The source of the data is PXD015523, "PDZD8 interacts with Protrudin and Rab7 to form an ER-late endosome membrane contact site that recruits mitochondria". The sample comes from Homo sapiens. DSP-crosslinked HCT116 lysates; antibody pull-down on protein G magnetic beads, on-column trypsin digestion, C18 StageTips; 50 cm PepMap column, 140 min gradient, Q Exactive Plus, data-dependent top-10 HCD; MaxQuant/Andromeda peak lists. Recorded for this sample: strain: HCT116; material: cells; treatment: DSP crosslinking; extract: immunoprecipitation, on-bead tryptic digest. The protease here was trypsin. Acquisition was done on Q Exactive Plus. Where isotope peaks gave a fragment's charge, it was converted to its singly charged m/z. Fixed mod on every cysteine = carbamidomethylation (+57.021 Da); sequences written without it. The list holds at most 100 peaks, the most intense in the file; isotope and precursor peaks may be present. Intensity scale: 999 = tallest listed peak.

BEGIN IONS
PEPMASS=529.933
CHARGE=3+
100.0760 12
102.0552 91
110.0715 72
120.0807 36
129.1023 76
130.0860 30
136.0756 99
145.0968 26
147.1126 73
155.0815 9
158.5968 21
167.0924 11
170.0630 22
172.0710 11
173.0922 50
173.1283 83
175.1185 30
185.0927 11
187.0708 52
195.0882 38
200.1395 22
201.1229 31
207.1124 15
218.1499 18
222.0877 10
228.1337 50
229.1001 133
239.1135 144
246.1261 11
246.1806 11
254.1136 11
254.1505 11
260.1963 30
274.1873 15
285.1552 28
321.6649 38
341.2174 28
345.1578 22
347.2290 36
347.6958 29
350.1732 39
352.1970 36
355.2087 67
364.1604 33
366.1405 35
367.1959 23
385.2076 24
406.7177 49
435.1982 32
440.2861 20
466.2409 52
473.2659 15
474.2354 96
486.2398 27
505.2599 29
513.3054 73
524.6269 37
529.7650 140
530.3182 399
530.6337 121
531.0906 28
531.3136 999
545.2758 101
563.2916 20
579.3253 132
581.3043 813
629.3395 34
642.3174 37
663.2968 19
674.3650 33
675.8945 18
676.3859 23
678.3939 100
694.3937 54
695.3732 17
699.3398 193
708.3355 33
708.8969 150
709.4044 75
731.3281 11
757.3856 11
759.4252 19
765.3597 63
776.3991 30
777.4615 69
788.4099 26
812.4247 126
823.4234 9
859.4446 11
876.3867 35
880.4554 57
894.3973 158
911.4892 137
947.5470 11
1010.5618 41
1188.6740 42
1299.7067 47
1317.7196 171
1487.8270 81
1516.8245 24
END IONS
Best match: TGLSEPNLEIGTNDK 60% or other 40%
Peak labels:
m/z 699.34: b7
m/z 812.42: b8
m/z 102.06: immonium E
m/z 129.10: y1-H2O
m/z 147.11: y1
m/z 130.09: y1-NH3
m/z 254.15: b3-H2O